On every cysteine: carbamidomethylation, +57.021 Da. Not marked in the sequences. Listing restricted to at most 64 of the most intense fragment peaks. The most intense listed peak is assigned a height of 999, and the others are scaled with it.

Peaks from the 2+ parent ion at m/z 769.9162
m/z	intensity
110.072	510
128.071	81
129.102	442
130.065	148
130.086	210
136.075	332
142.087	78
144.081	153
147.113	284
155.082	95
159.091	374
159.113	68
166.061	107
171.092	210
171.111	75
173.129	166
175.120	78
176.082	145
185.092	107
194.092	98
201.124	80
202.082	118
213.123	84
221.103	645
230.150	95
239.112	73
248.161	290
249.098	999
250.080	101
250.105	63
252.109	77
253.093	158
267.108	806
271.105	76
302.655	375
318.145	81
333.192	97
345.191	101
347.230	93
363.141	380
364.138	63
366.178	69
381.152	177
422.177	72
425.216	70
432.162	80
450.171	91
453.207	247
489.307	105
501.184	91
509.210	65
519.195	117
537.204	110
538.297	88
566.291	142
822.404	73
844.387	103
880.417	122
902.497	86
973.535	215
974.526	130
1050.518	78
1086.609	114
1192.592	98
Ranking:
- TVDHLANAIDAAVTK [0.99]
Formula: C66H111N19O23
Intensity explained: 32%
Backbone bonds with an ion: 9 of 14
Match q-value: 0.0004
Protein: Aspartate aminotransferase (LOC100824909, I1HRT4)
Taxon: Brachypodium distachyon
Observed mass: 1537.818 Da
Residues whose order the peaks leave open: T1-V2, D3-H4, N7-A8, I9-D10
Matched peaks:
147.11 y1 +K
248.16 y2 +T
347.23 y3 +V
489.31 y5 +AA
902.50 y9
973.54 y10 +A
1086.61 y11 +L
201.12 b2 +TV
453.21 b4 +DH
566.29 b5 +L
822.40 b8 +ANA
1050.52 b10 +ID
1192.59 b12 +AA
129.10 y1-18
130.09 y1-17
230.15 y2-18
173.13 a2
425.22 a4
538.30 a5
366.18 internal DHL
110.07 imm. H

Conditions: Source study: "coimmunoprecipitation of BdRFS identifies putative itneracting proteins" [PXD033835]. The sample under study is from Brachypodium distachyon. Conditions of this sample: material: leaf; health: healthy; extract: co-immunoprecipitation eluate, in-gel trypsin digest. The sample was digested using trypsin. Instrument: Q Exactive HF, HCD.